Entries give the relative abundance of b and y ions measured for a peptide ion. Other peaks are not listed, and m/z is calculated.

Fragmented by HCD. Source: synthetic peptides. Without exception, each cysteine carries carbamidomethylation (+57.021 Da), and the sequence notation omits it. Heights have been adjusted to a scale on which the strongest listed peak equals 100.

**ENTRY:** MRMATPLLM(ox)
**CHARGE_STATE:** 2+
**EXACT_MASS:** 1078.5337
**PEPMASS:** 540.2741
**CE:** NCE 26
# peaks
166.053 <100> y1
279.137 <61> y2
288.149 <1> b2
296.141 <1> b5^2
344.667 <9> b6^2
392.221 <2> y3
401.209 <6> b7^2
419.189 <1> b3
457.751 <11> b8^2
489.274 <32> y4
490.226 <3> b4
590.322 <3> y5
591.274 <35> b5
661.359 <1> y6
688.327 <1> b6
792.399 <1> y7
801.411 <68> b7
914.495 <74> b8
948.501 <1> y8
$$$$

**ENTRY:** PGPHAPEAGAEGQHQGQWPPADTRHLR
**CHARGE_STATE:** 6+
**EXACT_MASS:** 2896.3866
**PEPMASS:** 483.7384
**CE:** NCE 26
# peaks
155.081 <1> b2
175.119 <3> y1
195.100 <1> b4^2
230.619 <1> b5^2
279.145 <1> b6^2
288.203 <1> y2
322.514 <1> y8^3
341.709 <20> y5^2
343.666 <3> b7^2
354.865 <10> y9^3
379.185 <4> b8^2
389.193 <2> b4
399.222 <2> y6^2
407.696 <6> b9^2
425.262 <1> y3
434.741 <3> y7^2
443.214 <6> b10^2
446.206 <1> b14^3
460.230 <6> b5
483.267 <100> y8^2
488.892 <1> b15^3
507.736 <6> b11^2
507.899 <3> b16^3
531.794 <52> y9^2
536.246 <1> b12^2
550.585 <8> b17^3
557.283 <1> b6
600.276 <1> b13^2
612.612 <2> b18^3
624.833 <2> y10^2
628.651 <1> y16^3
668.805 <2> b14^2
671.665 <1> y17^3
677.314 <1> b20^3
682.411 <1> y5
686.326 <3> b7
732.834 <2> b15^2
757.363 <2> b8
761.345 <8> b16^2
814.384 <3> b9
825.374 <20> b17^2
868.475 <1> y7
885.421 <2> b10
918.414 <1> b18^2
1014.464 <1> b11
1015.467 <1> b20^2
$$$$

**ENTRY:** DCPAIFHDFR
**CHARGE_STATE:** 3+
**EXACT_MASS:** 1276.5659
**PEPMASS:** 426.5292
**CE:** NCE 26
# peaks
175.119 <5> y1
276.065 <32> b2
287.640 <12> y4^2
322.187 <73> y2
361.174 <17> y5^2
373.118 <1> b3
417.716 <21> y6^2
421.187 <1> b7^2
437.214 <13> y3
444.155 <1> b4
453.235 <30> y7^2
501.761 <100> y8^2
557.239 <2> b5
574.273 <33> y4
581.777 <1> y9^2
704.307 <1> b6
721.342 <58> y5
834.426 <31> y6
841.366 <1> b7
905.463 <19> y7
$$$$

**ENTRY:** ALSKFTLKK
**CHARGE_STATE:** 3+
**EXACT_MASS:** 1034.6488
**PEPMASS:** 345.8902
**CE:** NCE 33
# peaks
147.113 <72> y1
185.128 <22> b2
272.160 <2> b3
275.208 <72> y2
318.708 <2> y5^2
382.755 <13> y6^2
388.292 <33> y3
426.271 <23> y7^2
482.813 <5> y8^2
489.340 <44> y4
547.324 <2> b5
636.408 <100> y5
764.503 <11> y6
851.535 <14> y7
$$$$

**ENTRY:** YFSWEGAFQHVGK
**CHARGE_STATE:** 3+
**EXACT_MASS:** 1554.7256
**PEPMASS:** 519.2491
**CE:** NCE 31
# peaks
147.113 <87> y1
204.134 <58> y2
303.203 <16> y3
311.139 <58> b2
358.198 <14> y6^2
398.171 <10> b3
422.227 <26> y8^2
440.262 <37> y4
486.749 <12> y9^2
568.320 <23> y5
579.788 <30> y10^2
623.304 <84> y11^2
696.838 <29> y12^2
715.389 <49> y6
786.426 <21> y7
843.447 <100> y8
972.490 <79> y9
$$$$

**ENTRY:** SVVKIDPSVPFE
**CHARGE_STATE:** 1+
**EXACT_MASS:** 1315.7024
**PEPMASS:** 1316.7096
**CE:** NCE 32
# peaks
187.108 <34> b2
286.176 <25> b3
295.129 <14> y2
392.182 <100> y3
414.271 <17> b4
491.250 <9> y4
527.355 <61> b5
642.382 <82> b6
675.335 <18> y6
739.435 <21> b7
826.467 <8> b8
925.535 <43> b9
1031.541 <3> y9
$$$$

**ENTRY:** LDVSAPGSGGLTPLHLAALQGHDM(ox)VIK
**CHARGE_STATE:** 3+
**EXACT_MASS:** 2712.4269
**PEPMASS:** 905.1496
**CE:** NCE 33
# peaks
147.113 <15> y1
229.118 <100> b2
260.197 <20> y2
328.187 <26> b3
359.265 <8> y3
415.219 <19> b4
486.256 <21> b5
506.301 <22> y4
621.328 <8> y5
724.888 <3> y13^2
758.387 <7> y6
781.430 <7> y14^2
815.408 <19> y7
829.956 <11> y15^2
880.480 <11> y16^2
943.467 <10> y8
954.489 <2> b11
965.533 <4> y18^2
994.043 <5> y19^2
1037.559 <7> y20^2
1056.551 <7> y9
1066.070 <7> y21^2
1114.596 <45> y22^2
1127.588 <11> y10
1150.115 <3> y23^2
1193.631 <5> y24^2
1198.625 <19> y11
1311.709 <12> y12
1448.768 <8> y13
1658.905 <11> y15
$$$$

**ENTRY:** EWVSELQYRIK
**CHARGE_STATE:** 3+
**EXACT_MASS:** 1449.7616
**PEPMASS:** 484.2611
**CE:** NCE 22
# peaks
147.113 <2> y1
260.197 <1> y2
290.184 <1> y4^2
316.129 <2> b2
354.214 <1> y5^2
410.756 <6> y6^2
415.198 <1> b3
416.298 <1> y3
475.277 <8> y7^2
518.793 <100> y8^2
568.327 <63> y9^2
579.361 <2> y4
652.835 <1> b10^2
661.367 <1> y10^2
707.420 <1> y5
820.504 <1> y6
$$$$

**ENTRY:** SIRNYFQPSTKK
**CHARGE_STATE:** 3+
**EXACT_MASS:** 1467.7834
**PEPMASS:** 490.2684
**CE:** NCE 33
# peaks
147.113 <6> y1
201.123 <3> b2
236.137 <1> b4^2
275.208 <11> y2
280.674 <14> y5^2
317.669 <5> b5^2
357.224 <5> b3
376.255 <10> y3
391.203 <3> b6^2
463.287 <19> y4
471.267 <22> b4
560.340 <100> y5
634.331 <72> b5
634.841 <4> y10^2
688.399 <3> y6
781.399 <56> b6
835.467 <1> y7
909.458 <12> b7
$$$$

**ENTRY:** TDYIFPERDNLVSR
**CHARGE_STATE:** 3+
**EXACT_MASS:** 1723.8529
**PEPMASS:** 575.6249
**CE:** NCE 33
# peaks
175.119 <9> y1
217.082 <22> b2
262.151 <1> y2
361.219 <2> y3
380.145 <18> b3
430.241 <5> y7^2
474.303 <1> y4
493.229 <2> b4
494.762 <2> y8^2
543.289 <53> y9^2
588.346 <7> y5
616.823 <100> y10^2
640.298 <1> b5
673.365 <52> y11^2
703.373 <2> y6
737.350 <2> b6
754.896 <64> y12^2
812.410 <15> y13^2
1085.570 <1> y9
$$$$